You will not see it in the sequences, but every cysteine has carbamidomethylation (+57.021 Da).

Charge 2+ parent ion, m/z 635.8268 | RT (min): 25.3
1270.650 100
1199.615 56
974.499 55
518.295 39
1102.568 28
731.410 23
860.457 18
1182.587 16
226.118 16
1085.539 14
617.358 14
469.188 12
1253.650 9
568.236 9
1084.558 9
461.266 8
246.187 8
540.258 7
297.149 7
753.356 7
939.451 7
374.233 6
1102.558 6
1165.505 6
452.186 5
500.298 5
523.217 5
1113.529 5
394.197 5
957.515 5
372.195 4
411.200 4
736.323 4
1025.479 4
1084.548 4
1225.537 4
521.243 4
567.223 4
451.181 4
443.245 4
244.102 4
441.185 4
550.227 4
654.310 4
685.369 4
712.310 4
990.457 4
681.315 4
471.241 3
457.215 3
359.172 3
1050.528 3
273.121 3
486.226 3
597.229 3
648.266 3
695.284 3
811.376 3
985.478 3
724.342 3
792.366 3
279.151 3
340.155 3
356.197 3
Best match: APQNENVGSQVK
Est. probability: 99%
Next best: none
Mods: none
Elemental formula: C52H87N17O20
Calculated monoisotopic mass: 1269.6313 Da
Error: +6.1 ppm
Explained intensity: 66%
Bonds covered: 10 of 11
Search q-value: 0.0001
Order not fixed by the main ion series: V11-K12
Identified fragments: int. PQ at 226.118, y(2) at 246.187, int. GSQ at 273.121, b(3)-H2O at 279.151, y(3) at 374.233, b(4) at 411.200, y(4) at 461.266, y(5) at 518.295, b(5)-NH3 at 523.217, y(6) at 617.358, y(7) at 731.410, b(7)-NH3 at 736.323, b(7) at 753.356, b(8)-H2O at 792.366, y(8) at 860.457, y(9) at 974.499, b(10) at 1025.479, y(10)-H2O at 1084.548, y(10)-NH3 at 1085.539, y(10) at 1102.558, y(11)-NH3 at 1182.587, y(11) at 1199.615, precursor at 1270.650

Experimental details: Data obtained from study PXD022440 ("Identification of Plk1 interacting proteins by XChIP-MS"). Sample source (organism): Xenopus laevis. Sample conditions: material: chromatin immunoprecipitate from sperm nuclei replicated in egg extract; extract: formaldehyde cross-linked chromatin immunoprecipitation, in-gel tryptic digest. Enzyme used for proteolysis: trypsin. Mass spectrometer used: TripleTOF 4600.